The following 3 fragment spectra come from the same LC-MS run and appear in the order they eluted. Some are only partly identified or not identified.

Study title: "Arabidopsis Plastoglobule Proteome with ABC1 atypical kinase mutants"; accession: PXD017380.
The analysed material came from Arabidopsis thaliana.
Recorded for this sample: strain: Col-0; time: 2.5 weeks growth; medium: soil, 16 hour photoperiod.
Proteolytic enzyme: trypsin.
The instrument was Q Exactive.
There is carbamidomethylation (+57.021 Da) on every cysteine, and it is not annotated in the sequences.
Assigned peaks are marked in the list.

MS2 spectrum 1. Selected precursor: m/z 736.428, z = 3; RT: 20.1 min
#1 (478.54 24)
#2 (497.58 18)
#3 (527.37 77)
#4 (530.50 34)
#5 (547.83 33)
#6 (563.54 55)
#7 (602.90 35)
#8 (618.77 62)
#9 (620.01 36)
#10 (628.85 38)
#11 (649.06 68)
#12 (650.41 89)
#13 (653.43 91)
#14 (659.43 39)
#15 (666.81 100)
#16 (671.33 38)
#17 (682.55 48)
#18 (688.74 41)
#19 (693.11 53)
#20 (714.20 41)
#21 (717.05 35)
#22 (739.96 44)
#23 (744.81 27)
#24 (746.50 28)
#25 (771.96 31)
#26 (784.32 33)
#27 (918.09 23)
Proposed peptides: unknown

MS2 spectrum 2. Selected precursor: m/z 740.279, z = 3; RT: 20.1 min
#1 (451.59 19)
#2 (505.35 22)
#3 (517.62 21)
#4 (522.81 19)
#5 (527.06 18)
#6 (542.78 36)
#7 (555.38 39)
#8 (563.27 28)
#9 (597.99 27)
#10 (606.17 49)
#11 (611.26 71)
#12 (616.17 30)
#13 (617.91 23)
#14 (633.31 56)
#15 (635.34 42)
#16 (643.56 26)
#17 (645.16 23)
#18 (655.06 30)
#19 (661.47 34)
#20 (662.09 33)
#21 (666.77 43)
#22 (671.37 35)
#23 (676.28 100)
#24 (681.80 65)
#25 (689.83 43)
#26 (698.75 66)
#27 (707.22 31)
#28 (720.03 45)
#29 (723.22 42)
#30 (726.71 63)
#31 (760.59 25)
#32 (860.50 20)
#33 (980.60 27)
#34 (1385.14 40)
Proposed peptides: none found

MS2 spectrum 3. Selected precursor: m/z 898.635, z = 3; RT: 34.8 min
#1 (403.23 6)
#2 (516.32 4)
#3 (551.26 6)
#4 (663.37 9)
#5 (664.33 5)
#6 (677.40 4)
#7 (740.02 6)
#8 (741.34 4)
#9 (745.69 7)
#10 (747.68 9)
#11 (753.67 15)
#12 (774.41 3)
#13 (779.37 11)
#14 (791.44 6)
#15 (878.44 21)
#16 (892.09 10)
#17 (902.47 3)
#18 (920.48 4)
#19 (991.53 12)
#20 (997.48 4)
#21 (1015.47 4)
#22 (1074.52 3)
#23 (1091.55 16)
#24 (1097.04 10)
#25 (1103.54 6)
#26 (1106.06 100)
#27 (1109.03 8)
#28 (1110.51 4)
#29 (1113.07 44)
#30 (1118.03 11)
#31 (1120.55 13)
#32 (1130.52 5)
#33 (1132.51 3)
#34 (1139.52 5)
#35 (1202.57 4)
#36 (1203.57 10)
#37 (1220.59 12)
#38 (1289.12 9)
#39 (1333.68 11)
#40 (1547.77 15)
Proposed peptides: no reliable match